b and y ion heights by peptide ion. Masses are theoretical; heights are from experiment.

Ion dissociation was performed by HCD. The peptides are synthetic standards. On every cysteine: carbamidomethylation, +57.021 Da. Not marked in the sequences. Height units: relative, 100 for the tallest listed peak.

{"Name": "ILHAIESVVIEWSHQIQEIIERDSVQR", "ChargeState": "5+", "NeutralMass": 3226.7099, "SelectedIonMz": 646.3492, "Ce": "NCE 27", "mz": [175.119, 227.175, 339.203, 364.234, 372.544, 380.707, 382.719, 432.253, 435.271, 445.228, 458.244, 481.787, 489.278, 495.939, 501.770, 538.329, 548.355, 558.312, 584.311, 602.850, 604.305, 613.322, 619.340, 622.833, 675.348, 677.398, 686.863, 718.363, 739.406, 743.405, 756.057, 760.406, 764.430, 780.430, 789.080, 807.434, 807.936, 822.103, 823.444, 851.114, 863.499, 871.965, 875.963, 894.128, 919.479, 928.507, 962.567, 1012.519, 1075.651, 1077.040, 1204.694], "rel_int": [1.7, 8.1, 1.6, 0.7, 0.4, 1.2, 3.4, 6.2, 0.4, 1.7, 0.8, 8.0, 1.8, 0.3, 6.3, 2.3, 1.9, 6.7, 9.0, 0.8, 0.4, 13.7, 1.1, 11.0, 47.3, 4.8, 9.2, 68.8, 0.7, 5.2, 100.0, 0.7, 17.0, 12.1, 37.3, 6.2, 3.6, 2.4, 0.7, 2.9, 23.7, 1.5, 3.3, 1.0, 4.1, 0.9, 17.5, 1.8, 1.7, 1.0, 0.9], "label": ["y(1)", "b(2)", "b(6)^2", "b(3)", "y(9)^3", "y(6)^2", "b(7)^2", "b(8)^2", "b(4)", "y(7)^2", "y(11)^3", "b(9)^2", "y(4)", "y(12)^3", "y(8)^2", "b(10)^2", "b(5)", "y(9)^2", "y(14)^3", "b(11)^2", "y(5)", "y(15)^3", "b(16)^3", "y(10)^2", "y(16)^3", "b(6)", "y(11)^2", "y(17)^3", "b(13)^2", "y(12)^2", "y(18)^3", "y(6)", "b(7)", "b(20)^3", "y(19)^3", "y(13)^2", "b(14)^2", "y(20)^3", "b(21)^3", "y(21)^3", "b(8)", "b(15)^2", "y(14)^2", "y(22)^3", "y(15)^2", "b(16)^2", "b(9)", "y(16)^2", "b(10)", "y(17)^2", "b(11)"]}

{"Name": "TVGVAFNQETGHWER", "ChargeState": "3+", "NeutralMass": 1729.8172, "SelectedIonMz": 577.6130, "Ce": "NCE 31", "mz": [175.119, 201.123, 258.145, 304.162, 314.154, 342.664, 357.213, 393.188, 428.250, 457.709, 490.241, 521.739, 578.760, 627.300, 652.294, 684.321, 687.813, 737.347, 765.858, 785.369, 815.392, 914.411, 1042.470, 1156.513, 1303.581, 1374.619], "rel_int": [29.9, 92.1, 53.1, 21.8, 3.4, 1.0, 6.4, 3.9, 1.5, 2.0, 43.5, 8.6, 50.0, 20.3, 68.0, 46.2, 98.0, 11.0, 100.0, 69.3, 2.6, 55.8, 37.9, 50.8, 14.7, 10.0], "label": ["y(1)", "b(2)", "b(3)", "y(2)", "y(4)^2", "y(5)^2", "b(4)", "y(6)^2", "b(5)", "y(7)^2", "y(3)", "y(8)^2", "y(9)^2", "y(4)", "y(10)^2", "y(5)", "y(11)^2", "y(12)^2", "y(13)^2", "y(6)", "y(14)^2", "y(7)", "y(8)", "y(9)", "y(10)", "y(11)"]}

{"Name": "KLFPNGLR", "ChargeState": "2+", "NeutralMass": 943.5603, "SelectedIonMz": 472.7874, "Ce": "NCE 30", "mz": [175.119, 242.186, 278.664, 288.203, 345.224, 352.198, 389.255, 459.267, 486.307, 556.320, 657.372, 703.389, 770.456, 816.473], "rel_int": [10.8, 9.7, 8.7, 0.8, 2.2, 9.7, 12.1, 4.9, 0.3, 100.0, 0.6, 97.2, 0.6, 50.0], "label": ["y(1)", "b(2)", "y(5)^2", "y(2)", "y(3)", "y(6)^2", "b(3)", "y(4)", "b(4)", "y(5)", "b(6)", "y(6)", "b(7)", "y(7)"]}

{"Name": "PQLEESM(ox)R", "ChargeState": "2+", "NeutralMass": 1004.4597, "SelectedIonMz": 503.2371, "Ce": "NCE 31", "mz": [175.119, 226.119, 322.154, 334.139, 339.203, 409.186, 454.711, 468.245, 538.229, 597.288, 667.272, 684.320, 780.356, 908.414], "rel_int": [5.0, 100.0, 1.2, 0.8, 16.5, 13.4, 2.8, 5.3, 18.5, 2.3, 37.3, 0.4, 81.6, 25.0], "label": ["y(1)", "b(2)", "y(2)", "y(5)^2", "b(3)", "y(3)", "y(7)^2", "b(4)", "y(4)", "b(5)", "y(5)", "b(6)", "y(6)", "y(7)"]}

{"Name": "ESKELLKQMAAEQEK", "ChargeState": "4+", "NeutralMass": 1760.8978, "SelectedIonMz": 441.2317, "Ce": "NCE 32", "mz": [147.113, 173.092, 217.082, 276.155, 294.155, 302.650, 345.177, 404.214, 414.745, 474.219, 478.774, 531.766, 533.257, 544.294, 579.813, 587.304, 588.308, 604.294, 675.331, 700.388, 828.483, 934.430], "rel_int": [24.8, 8.1, 2.0, 21.2, 1.4, 3.1, 1.9, 21.3, 2.7, 5.7, 11.4, 3.8, 44.9, 4.0, 1.6, 9.0, 4.2, 100.0, 17.9, 8.2, 10.0, 1.5], "label": ["y(1)", "b(3)^2", "b(2)", "y(2)", "b(5)^2", "y(5)^2", "b(3)", "y(3)", "b(7)^2", "b(4)", "b(8)^2", "y(9)^2", "y(4)", "b(9)^2", "b(10)^2", "b(5)", "y(10)^2", "y(5)", "y(6)", "b(6)", "b(7)", "y(8)"]}

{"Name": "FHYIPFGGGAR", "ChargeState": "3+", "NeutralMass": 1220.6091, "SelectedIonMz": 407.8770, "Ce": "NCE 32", "mz": [152.092, 175.119, 180.603, 209.114, 246.156, 285.135, 303.178, 329.671, 331.174, 360.199, 417.220, 448.198, 561.282, 564.289, 658.335, 661.342], "rel_int": [2.7, 14.2, 3.8, 0.6, 5.4, 36.4, 12.0, 1.2, 2.3, 18.2, 100.0, 74.4, 31.8, 25.0, 4.6, 2.6], "label": ["y(3)^2", "y(1)", "y(4)^2", "y(5)^2", "y(2)", "b(2)", "y(3)", "b(5)^2", "y(7)^2", "y(4)", "y(5)", "b(3)", "b(4)", "y(6)", "b(5)", "y(7)"]}

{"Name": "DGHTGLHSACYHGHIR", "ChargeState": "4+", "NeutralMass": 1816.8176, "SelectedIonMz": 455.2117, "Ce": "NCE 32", "mz": [175.119, 213.135, 241.645, 288.203, 310.115, 310.175, 359.667, 413.193, 425.262, 468.184, 471.722, 482.283, 503.577, 507.240, 549.264, 550.756, 568.271, 581.268, 619.342, 782.406], "rel_int": [37.8, 9.6, 15.6, 18.5, 17.1, 25.3, 10.6, 31.5, 18.2, 18.2, 19.1, 100.0, 22.4, 29.0, 13.2, 56.4, 10.7, 30.8, 27.3, 16.8], "label": ["y(1)", "y(3)^2", "y(4)^2", "y(2)", "b(3)", "y(5)^2", "b(7)^2", "y(10)^3", "y(3)", "b(5)", "y(7)^2", "y(4)", "y(13)^3", "y(8)^2", "y(14)^3", "y(9)^2", "y(15)^3", "b(6)", "y(5)", "y(6)"]}

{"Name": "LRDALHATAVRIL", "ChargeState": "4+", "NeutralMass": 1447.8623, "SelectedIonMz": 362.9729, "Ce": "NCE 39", "mz": [132.102, 193.113, 236.138, 245.186, 270.192, 286.200, 294.184, 353.703, 385.219, 389.222, 401.287, 402.235, 439.746, 456.257, 475.264, 500.355, 569.341, 571.393, 672.440, 706.399, 743.477], "rel_int": [10.2, 1.4, 1.3, 4.3, 8.0, 0.7, 2.1, 55.4, 16.9, 14.1, 60.4, 1.6, 7.7, 35.5, 3.0, 18.9, 100.0, 3.7, 2.4, 8.1, 2.7], "label": ["y(1)", "b(3)^2", "b(6)^3", "y(2)", "b(2)", "y(5)^2", "y(8)^3", "b(6)^2", "b(3)", "b(7)^2", "y(3)", "b(11)^3", "b(8)^2", "b(4)", "b(9)^2", "y(4)", "b(5)", "y(5)", "y(6)", "b(6)", "y(7)"]}

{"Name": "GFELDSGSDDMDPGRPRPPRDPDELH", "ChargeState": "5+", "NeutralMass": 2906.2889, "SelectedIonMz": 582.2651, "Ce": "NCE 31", "mz": [156.077, 205.097, 269.161, 334.140, 398.203, 447.224, 538.262, 546.953, 585.296, 610.283, 628.976, 664.839, 667.318, 705.661, 734.671, 742.889, 753.678, 782.689, 819.927, 821.031], "rel_int": [28.3, 50.9, 6.4, 19.7, 6.3, 1.6, 2.0, 100.0, 3.1, 20.9, 11.1, 3.8, 13.0, 16.6, 18.5, 5.4, 43.6, 39.0, 40.4, 29.1], "label": ["y(1)", "b(2)", "y(2)", "b(3)", "y(3)", "b(4)", "y(9)^2", "y(14)^3", "y(15)^3", "y(5)", "y(16)^3", "y(11)^2", "y(17)^3", "y(18)^3", "y(19)^3", "y(12)^2", "y(20)^3", "y(21)^3", "y(14)^2", "y(22)^3"]}

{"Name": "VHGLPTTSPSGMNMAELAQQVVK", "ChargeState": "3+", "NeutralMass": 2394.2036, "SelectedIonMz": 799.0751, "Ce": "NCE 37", "mz": [147.113, 237.135, 237.158, 246.181, 294.156, 345.250, 407.240, 473.308, 601.367, 640.309, 672.404, 706.388, 785.488, 793.420, 914.531, 985.568, 1034.526], "rel_int": [81.2, 54.0, 11.3, 31.0, 100.0, 14.1, 60.3, 19.0, 26.6, 14.1, 56.4, 13.4, 35.7, 33.4, 35.1, 37.6, 18.3], "label": ["y(1)", "b(2)", "y(4)^2", "y(2)", "b(3)", "y(3)", "b(4)", "y(4)", "y(5)", "b(13)^2", "y(6)", "b(7)", "y(7)", "b(8)", "y(8)", "y(9)", "b(11)"]}

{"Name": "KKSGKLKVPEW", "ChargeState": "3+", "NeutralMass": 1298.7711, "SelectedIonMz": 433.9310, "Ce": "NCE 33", "mz": [129.102, 205.097, 257.197, 265.176, 321.719, 334.140, 344.229, 385.766, 401.251, 431.193, 435.300, 450.271, 483.827, 522.298, 529.346, 530.261, 548.348, 586.345, 642.430, 658.356, 770.525, 771.440, 869.593], "rel_int": [100.0, 98.4, 12.4, 1.9, 2.3, 3.6, 2.0, 5.9, 16.0, 28.1, 23.1, 1.3, 10.4, 2.9, 7.2, 3.0, 34.6, 5.2, 8.0, 3.6, 4.8, 1.3, 14.7], "label": ["b(2)^2", "y(1)", "b(2)", "b(5)^2", "b(6)^2", "y(2)", "b(3)", "b(7)^2", "b(4)", "y(3)", "b(8)^2", "y(7)^2", "b(9)^2", "y(9)^2", "b(5)", "y(4)", "b(10)^2", "y(10)^2", "b(6)", "y(5)", "b(7)", "y(6)", "b(8)"]}

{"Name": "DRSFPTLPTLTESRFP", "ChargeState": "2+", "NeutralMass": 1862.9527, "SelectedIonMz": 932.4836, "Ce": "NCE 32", "mz": [116.071, 263.139, 272.135, 359.167, 506.272, 524.277, 635.315, 679.869, 704.336, 736.362, 801.418, 817.420, 849.446, 874.970, 914.473, 950.494, 1015.521, 1047.547, 1128.605, 1160.631, 1229.652, 1261.679, 1358.695, 1358.731], "rel_int": [17.8, 12.7, 15.5, 12.3, 45.8, 3.8, 2.5, 5.1, 4.7, 6.5, 39.4, 25.1, 4.5, 100.0, 2.3, 3.4, 4.4, 28.9, 2.8, 3.7, 2.2, 3.4, 18.3, 18.3], "label": ["y(1)", "y(2)", "b(2)", "b(3)", "y(4)", "y(9)^2", "y(5)", "y(12)^2", "b(6)", "y(6)", "b(14)^2", "b(7)", "y(7)", "y(15)^2", "b(8)", "y(8)", "b(9)", "y(9)", "b(10)", "y(10)", "b(11)", "y(11)", "b(12)", "y(12)"]}

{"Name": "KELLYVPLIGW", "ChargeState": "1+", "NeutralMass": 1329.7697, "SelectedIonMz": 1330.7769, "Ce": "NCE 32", "mz": [205.097, 258.145, 262.119, 371.229, 375.203, 484.313, 488.287, 585.340, 647.376, 684.408, 746.445, 843.497, 956.582, 1069.666, 1126.687], "rel_int": [4.0, 8.7, 4.2, 10.4, 8.5, 11.9, 1.4, 45.5, 31.6, 11.8, 100.0, 6.9, 18.3, 28.1, 3.4], "label": ["y(1)", "b(2)", "y(2)", "b(3)", "y(3)", "b(4)", "y(4)", "y(5)", "b(5)", "y(6)", "b(6)", "b(7)", "b(8)", "b(9)", "b(10)"]}

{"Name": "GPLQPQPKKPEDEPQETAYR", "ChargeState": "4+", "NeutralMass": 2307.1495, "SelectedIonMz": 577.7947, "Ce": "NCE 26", "mz": [155.081, 175.119, 255.637, 268.166, 338.182, 409.219, 432.714, 439.238, 482.253, 497.235, 510.267, 514.603, 557.290, 563.281, 600.304, 633.986, 638.318, 639.310, 658.354, 681.004, 718.699, 722.875, 767.368, 771.402, 835.431, 844.418, 864.421, 899.952, 956.974], "rel_int": [49.5, 13.2, 10.4, 25.6, 13.1, 35.1, 100.0, 2.6, 18.3, 5.3, 74.2, 24.0, 41.8, 9.3, 21.1, 6.0, 77.6, 96.9, 6.5, 15.5, 41.0, 41.8, 16.5, 6.9, 16.2, 11.7, 15.0, 5.5, 9.0], "label": ["b(2)", "y(1)", "y(4)^2", "b(3)", "y(2)", "y(3)", "y(7)^2", "b(12)^3", "b(13)^3", "y(8)^2", "y(4)", "b(14)^3", "b(15)^3", "y(14)^3", "b(16)^3", "b(17)^3", "y(16)^3", "y(5)", "b(12)^2", "y(17)^3", "y(18)^3", "b(13)^2", "y(6)", "b(14)^2", "b(15)^2", "y(14)^2", "y(7)", "b(16)^2", "y(16)^2"]}